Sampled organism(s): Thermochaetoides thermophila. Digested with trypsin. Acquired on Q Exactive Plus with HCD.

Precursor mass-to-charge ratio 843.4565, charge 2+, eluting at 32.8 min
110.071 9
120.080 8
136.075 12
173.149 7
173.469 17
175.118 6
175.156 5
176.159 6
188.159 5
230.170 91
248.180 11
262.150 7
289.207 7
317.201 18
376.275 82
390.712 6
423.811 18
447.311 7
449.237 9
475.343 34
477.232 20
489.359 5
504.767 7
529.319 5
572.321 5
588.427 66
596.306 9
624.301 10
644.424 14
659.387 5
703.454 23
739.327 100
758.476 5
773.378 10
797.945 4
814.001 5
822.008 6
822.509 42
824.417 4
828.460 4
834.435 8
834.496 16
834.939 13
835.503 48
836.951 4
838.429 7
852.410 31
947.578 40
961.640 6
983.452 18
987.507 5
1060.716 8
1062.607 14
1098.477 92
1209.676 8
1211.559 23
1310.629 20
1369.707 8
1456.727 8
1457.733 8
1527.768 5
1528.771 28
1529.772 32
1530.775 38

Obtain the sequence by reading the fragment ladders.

Precursor (2+) at m/z 843.4565: neutral mass 1684.898 Da.

Beginning at water plus a proton (19.018), read the y ions from the C-terminus:
y1 376.275: +357.257 = K(+229.16)
y2 475.343: +99.068 = V
y3 588.427: +113.084 = L/I
y4 703.454: +115.027 = D
y5 834.496: +131.042 = M
y6 947.578: +113.082 = L/I
y7 1062.607: +115.029 = D
y8 1209.676: +147.069 = F
y9 1369.707: +160.031 = C(+57.02)
Whole peptide (MH+) minus the last y ion: 316.20 = S with the terminal +229.16

b ladder, read from the N-terminal end, beginning with a proton (1.007):
b1 317.201: +316.194 = S with the terminal +229.16
b2 477.232: +160.031 = C(+57.02)
b3 624.301: +147.069 = F
b4 739.327: +115.026 = D
b5 852.410: +113.083 = L/I
b6 983.452: +131.042 = M
b7 1098.477: +115.025 = D
b8 1211.559: +113.082 = L/I
b9 1310.629: +99.070 = V
MH+ - H2O - last b ion: 357.27 = K(+229.16)

The peptide that matches is (+229.16)-SC(+57.02)FDLMDIVK(+229.16), with a calculated mass of 1684.893 Da. The ladders do not distinguish L from I.

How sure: 90%
Fragment matches:
mz,ion
120.080,immonium F
230.170,whole tag
289.207,a1
317.201,b1
376.275,y1
449.237,a2
475.343,y2
477.232,b2
588.427,y3
596.306,a3
624.301,b3
703.454,y4
739.327,b4
824.417,a5
834.496,y5
834.939,p-NH3++
852.410,b5
947.578,y6
983.452,b6
1062.607,y7
1098.477,b7
1209.676,y8
1211.559,b8
1310.629,b9
1369.707,y9